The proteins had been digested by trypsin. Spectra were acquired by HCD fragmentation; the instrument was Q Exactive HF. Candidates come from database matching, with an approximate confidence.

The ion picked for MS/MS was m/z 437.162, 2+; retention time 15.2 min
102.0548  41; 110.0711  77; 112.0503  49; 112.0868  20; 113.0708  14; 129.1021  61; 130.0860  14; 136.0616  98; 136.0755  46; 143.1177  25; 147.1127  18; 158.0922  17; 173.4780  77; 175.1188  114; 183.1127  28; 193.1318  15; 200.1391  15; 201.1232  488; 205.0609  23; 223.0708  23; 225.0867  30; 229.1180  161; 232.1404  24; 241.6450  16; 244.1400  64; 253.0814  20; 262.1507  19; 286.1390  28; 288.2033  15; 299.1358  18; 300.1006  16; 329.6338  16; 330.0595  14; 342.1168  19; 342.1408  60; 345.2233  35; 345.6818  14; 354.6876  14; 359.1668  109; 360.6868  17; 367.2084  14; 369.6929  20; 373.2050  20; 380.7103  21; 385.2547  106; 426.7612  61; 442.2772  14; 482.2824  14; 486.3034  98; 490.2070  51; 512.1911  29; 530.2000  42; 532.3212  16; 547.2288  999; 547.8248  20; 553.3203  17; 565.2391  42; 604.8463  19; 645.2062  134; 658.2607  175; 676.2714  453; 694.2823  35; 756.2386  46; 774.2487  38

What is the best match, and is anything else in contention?
VEGMDS[Phospho]R [99%]

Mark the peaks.
175.1188 [y1], 342.1168 [y2], 645.2062 [y5], 774.2487 [y6], 229.1180 [b2], 286.1390 [b3], 158.0922 [y1-NH3], 244.1400 [y2-H3PO4], 359.1668 [y3-H3PO4], 490.2070 [y4-H3PO4], 547.2288 [y5-H3PO4], 676.2714 [y6-H3PO4], 756.2386 [y6-H2O], 201.1232 [a2], 102.0548 [imm(E)], 112.0868 [imm(R-NH3)]

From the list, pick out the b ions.
b2 and b3.

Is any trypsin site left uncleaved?
Missed cleavages: none.